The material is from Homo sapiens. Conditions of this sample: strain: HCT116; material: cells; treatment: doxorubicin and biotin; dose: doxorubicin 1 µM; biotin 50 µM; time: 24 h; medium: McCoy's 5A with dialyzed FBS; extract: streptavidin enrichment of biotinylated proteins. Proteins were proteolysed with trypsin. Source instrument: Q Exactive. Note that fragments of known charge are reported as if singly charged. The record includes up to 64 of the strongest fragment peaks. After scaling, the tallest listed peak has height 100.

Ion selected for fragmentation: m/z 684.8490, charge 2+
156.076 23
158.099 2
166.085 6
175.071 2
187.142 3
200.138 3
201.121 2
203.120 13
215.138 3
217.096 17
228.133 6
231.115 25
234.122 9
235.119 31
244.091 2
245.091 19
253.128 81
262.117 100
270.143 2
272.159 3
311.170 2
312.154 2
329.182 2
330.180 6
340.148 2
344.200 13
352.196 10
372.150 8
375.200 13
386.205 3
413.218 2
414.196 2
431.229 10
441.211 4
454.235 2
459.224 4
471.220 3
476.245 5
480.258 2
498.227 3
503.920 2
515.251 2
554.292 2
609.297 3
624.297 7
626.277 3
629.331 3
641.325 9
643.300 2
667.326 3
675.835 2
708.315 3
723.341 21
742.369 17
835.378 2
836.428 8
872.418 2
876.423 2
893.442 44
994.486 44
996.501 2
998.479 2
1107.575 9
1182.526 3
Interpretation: NFIQKNSM[+15.9949]DKK (75%)
Neutral mass: 1367.683 Da
Ion assignments: a2 234.122 | b2-NH3 245.091 | b2 262.117 | b3 375.200 | y9++ 554.292 | y5 624.297 | prec-H2O++ 675.835 | y8 994.486 | y9 1107.575